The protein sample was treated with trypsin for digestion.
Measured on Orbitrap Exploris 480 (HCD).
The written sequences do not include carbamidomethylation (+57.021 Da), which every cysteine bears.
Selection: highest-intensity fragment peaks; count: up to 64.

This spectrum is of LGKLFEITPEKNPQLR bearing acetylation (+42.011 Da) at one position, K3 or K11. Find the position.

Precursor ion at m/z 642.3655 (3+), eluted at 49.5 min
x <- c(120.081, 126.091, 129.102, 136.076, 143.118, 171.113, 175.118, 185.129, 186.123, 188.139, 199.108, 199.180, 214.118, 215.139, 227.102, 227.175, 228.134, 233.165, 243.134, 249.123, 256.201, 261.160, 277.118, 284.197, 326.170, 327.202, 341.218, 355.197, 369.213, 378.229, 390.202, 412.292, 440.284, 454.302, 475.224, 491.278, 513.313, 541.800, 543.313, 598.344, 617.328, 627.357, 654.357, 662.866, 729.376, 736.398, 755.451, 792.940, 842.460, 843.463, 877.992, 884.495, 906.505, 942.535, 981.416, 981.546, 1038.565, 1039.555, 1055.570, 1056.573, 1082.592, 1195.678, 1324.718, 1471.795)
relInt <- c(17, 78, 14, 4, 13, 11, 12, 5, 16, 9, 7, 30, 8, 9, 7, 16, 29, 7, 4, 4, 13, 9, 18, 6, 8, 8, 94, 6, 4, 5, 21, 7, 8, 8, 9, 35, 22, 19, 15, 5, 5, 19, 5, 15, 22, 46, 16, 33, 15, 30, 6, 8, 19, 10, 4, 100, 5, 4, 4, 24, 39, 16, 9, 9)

LGK[Acetyl]LFEITPEKNPQLR, with K3 as the site. Take b3 at 341.218, y12²⁺ at 736.398 and y8 at 981.546: this evidence fits K3 and not K11.

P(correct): 0.90
Marked peaks:
m/z 120.081: imm. F
m/z 126.091: imm. K(ac)-NH3
m/z 143.118: a2
m/z 171.113: b2
m/z 175.118: y1
m/z 199.108: internal TP
m/z 215.139: internal IT
m/z 227.102: internal PE
m/z 228.134: internal GK[Acetyl]
m/z 233.165: internal LF-CO
m/z 243.134: internal EI
m/z 249.123: internal FE-CO
m/z 256.201: internal K[Acetyl]L-CO
m/z 261.160: internal LF
m/z 277.118: internal FE
m/z 284.197: internal K[Acetyl]L
m/z 341.218: b3
m/z 355.197: internal PEK
m/z 378.229: y6²⁺
m/z 390.202: internal LFE
m/z 454.302: b4
m/z 491.278: y8²⁺
m/z 513.313: y4
m/z 541.800: y9²⁺
m/z 598.344: y10²⁺
m/z 627.357: y5
m/z 654.357: y11-NH3²⁺
m/z 662.866: y11²⁺
m/z 736.398: y12²⁺
m/z 755.451: y6
m/z 792.940: y13²⁺
m/z 877.992: y14²⁺
m/z 884.495: y7
m/z 906.505: y15²⁺
m/z 981.546: y8
m/z 1082.592: y9
m/z 1195.678: y10
m/z 1324.718: y11
m/z 1471.795: y12